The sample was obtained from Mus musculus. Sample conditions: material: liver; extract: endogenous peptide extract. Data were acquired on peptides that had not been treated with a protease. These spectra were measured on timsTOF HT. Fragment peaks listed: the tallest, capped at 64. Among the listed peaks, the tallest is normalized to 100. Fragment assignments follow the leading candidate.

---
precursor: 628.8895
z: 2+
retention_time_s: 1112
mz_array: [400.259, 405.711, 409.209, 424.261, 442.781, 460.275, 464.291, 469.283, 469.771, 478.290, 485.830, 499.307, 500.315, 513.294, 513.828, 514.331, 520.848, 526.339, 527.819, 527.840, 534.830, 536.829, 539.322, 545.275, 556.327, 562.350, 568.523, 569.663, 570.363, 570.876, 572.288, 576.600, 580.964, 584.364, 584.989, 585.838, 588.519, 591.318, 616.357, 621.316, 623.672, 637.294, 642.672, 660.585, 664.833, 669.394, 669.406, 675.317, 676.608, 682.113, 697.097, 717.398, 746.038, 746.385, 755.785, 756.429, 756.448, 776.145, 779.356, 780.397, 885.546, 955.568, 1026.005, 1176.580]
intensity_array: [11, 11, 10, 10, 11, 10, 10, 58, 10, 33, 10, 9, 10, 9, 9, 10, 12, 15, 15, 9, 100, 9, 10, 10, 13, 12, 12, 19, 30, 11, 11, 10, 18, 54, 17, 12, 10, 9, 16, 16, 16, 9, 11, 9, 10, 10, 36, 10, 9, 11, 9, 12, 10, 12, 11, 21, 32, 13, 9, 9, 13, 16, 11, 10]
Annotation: 400.259 -> int ISKA; 469.283 -> b4; 469.771 -> b9-NH3²⁺; 478.290 -> b9²⁺; 527.819 -> y10-H2O²⁺; 534.830 -> b10²⁺; 536.829 -> y10²⁺; 556.327 -> b5; 570.363 -> y6-H2O; 584.364 -> b11²⁺; 669.406 -> b6; 756.429 -> b7; 955.568 -> b9
Leading candidate: AIRQSISKALVA
ID confidence: firm
PTMs: none
Monoisotopic mass: 1255.7612 Da
Explained intensity: 41%
Backbone bonds with an ion: 8 of 11
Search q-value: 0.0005
From protein: Small ribosomal subunit protein uS9 (Rps16, P14131)
Taxon: Mus musculus
Observed mass: 1255.764 Da
Stretches of unproven order: A1-I2, R3-Q4, K8-A9